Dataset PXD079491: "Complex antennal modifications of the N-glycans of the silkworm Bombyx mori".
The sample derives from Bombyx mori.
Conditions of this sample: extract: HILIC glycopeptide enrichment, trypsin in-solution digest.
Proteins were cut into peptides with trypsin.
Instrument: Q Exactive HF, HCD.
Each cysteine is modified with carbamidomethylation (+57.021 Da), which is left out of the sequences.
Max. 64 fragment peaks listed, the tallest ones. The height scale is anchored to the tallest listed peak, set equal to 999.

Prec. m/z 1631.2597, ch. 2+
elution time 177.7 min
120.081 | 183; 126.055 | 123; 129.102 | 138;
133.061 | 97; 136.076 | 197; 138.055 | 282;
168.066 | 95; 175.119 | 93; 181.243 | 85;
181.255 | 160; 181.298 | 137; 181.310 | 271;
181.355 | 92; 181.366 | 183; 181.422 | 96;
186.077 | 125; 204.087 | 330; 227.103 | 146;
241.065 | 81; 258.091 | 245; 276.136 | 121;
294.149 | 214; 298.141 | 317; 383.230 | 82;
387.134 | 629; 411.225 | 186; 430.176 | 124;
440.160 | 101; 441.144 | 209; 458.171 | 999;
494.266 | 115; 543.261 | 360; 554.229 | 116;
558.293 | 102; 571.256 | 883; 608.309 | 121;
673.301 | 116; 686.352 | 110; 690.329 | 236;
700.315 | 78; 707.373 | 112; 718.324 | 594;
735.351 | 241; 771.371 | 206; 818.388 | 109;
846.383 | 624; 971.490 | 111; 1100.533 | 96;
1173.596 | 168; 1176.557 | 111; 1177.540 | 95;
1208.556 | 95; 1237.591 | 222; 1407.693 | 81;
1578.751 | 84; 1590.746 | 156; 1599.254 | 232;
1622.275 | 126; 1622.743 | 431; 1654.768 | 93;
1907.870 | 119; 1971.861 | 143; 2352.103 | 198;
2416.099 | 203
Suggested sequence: CPEALFQPSFLGMESCGIHETVYNSIM[Oxidation]K - 99%
PTMs: oxidation on M27
Formula: C142H217N35O45S4
Monoisotopic mass: 3260.4651 Da
Matched intensity: 74%
Backbone bonds with an ion: 17 of 27
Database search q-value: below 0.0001
Observed mass: 3260.505 Da
Marked peaks:
120.081 | 183 imm. F; 126.055 | 123 n/a; 129.102 | 138 y1-H2O;
133.061 | 97 n/a; 136.076 | 197 imm. Y; 138.055 | 282 n/a;
168.066 | 95 n/a; 175.119 | 93 n/a; 181.243 | 85 n/a;
181.255 | 160 n/a; 181.298 | 137 n/a; 181.310 | 271 n/a;
181.355 | 92 n/a; 181.366 | 183 n/a; 181.422 | 96 n/a;
186.077 | 125 n/a; 204.087 | 330 n/a; 227.103 | 146 int. PE;
241.065 | 81 n/a; 258.091 | 245 b2; 276.136 | 121 y2-H2O;
294.149 | 214 y2; 298.141 | 317 int. PEA; 383.230 | 82 n/a;
387.134 | 629 b3; 411.225 | 186 int. PEAL; 430.176 | 124 a4;
440.160 | 101 b4-H2O; 441.144 | 209 n/a; 458.171 | 999 b4;
494.266 | 115 y4; 543.261 | 360 a5; 554.229 | 116 n/a;
558.293 | 102 int. PEALF; 571.256 | 883 b5; 608.309 | 121 y5;
673.301 | 116 n/a; 686.352 | 110 int. PEALFQ; 690.329 | 236 a6;
700.315 | 78 b6-H2O; 707.373 | 112 y6-CH4SO; 718.324 | 594 b6;
735.351 | 241 n/a; 771.371 | 206 y6; 818.388 | 109 a7;
846.383 | 624 b7; 971.490 | 111 y8; 1100.533 | 96 y9;
1173.596 | 168 y10-CH4SO; 1176.557 | 111 y21-CH4SO^2+; 1177.540 | 95 b10;
1208.556 | 95 y21^2+; 1237.591 | 222 y10; 1407.693 | 81 y12;
1578.751 | 84 n/a; 1590.746 | 156 n/a; 1599.254 | 232 parent-CH4SO^2+;
1622.275 | 126 n/a; 1622.743 | 431 parent-NH3^2+; 1654.768 | 93 y14;
1907.870 | 119 y17-CH4SO; 1971.861 | 143 y17; 2352.103 | 198 y21-CH4SO;
2416.099 | 203 y21